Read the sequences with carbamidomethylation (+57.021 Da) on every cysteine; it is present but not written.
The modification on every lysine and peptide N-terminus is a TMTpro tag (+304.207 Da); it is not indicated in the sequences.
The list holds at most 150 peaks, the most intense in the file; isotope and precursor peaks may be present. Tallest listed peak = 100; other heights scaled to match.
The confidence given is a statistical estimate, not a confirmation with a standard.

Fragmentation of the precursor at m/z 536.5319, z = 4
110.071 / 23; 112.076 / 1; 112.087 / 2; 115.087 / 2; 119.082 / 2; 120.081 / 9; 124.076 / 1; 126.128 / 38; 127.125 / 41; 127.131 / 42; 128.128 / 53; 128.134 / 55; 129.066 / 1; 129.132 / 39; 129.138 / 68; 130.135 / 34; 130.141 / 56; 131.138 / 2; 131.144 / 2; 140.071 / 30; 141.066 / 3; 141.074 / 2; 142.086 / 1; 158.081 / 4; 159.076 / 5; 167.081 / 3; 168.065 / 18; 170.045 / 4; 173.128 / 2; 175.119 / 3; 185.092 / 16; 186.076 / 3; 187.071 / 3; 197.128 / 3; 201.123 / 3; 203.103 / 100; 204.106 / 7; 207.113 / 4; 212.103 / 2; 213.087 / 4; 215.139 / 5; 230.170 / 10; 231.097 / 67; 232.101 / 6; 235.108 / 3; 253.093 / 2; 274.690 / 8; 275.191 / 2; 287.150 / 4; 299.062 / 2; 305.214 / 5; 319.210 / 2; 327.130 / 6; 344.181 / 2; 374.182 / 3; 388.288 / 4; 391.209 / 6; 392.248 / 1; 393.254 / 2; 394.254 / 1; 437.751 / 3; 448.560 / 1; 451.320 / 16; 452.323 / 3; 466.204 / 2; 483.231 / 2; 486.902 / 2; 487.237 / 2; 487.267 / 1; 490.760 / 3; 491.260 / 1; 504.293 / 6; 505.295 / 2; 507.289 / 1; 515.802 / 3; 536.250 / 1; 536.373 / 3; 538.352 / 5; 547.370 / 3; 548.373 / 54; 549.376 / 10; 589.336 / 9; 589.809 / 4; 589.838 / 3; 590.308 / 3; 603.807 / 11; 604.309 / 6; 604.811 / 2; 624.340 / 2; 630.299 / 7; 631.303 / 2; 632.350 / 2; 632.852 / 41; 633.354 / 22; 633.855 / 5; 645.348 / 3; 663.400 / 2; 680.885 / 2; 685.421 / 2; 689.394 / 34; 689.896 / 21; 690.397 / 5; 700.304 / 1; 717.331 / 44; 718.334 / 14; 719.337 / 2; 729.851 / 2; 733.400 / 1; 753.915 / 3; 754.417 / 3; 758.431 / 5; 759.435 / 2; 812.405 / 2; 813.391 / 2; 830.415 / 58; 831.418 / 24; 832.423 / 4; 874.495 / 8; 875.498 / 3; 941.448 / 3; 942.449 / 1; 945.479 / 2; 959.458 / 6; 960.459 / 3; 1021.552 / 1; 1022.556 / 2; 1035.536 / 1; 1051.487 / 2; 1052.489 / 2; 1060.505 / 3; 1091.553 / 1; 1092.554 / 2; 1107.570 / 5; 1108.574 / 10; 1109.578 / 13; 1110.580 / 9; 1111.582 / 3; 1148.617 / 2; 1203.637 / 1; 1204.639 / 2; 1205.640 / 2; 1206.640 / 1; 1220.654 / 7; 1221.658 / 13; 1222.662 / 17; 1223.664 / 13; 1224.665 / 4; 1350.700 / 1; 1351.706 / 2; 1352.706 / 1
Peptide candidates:
1. NFREEPEHDFSK (confidence 90%)
Modifications: only the fixed ones
Molecular formula: C83[13C]14H145N21[15N]4O29
Calculated mass: 2142.0991 Da
Precursor mass error: -0.3 ppm
Bonds covered: 6 of 11
Protein's organism: Homo sapiens
Precursor neutral mass: 2142.098 Da
Order not shown by the fragments: N1-E5, P6-E7
Identified fragments:
- imm H, 110.07
- imm R-NH3, 112.09
- imm F, 120.08
- reporter ion, 126.13
- reporter ion, 127.13
- reporter ion, 127.13
- reporter ion, 128.13
- reporter ion, 128.13
- reporter ion, 129.13
- reporter ion, 129.14
- reporter ion, 130.14
- reporter ion, 130.14
- reporter ion, 131.14
- reporter ion, 131.14
- cleaved tag, 305.21
- b8^3+, 448.56
- y1, 451.32
- y1 isotope, 452.32
- b9^3+, 486.90
- b9^3+ isotope, 487.24
- b5^2+, 490.76
- b5^2+ isotope, 491.26
- y2, 538.35
- b7^2+, 603.81
- b7^2+ isotope, 604.31
- b7^2+ 2nd isotope, 604.81
- y3, 685.42
- b9^2+, 729.85

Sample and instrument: The biological material was derived from Homo sapiens. Protein digestion was performed with trypsin. The fragmentation method was HCD, and the measurements were made on Orbitrap Exploris 480.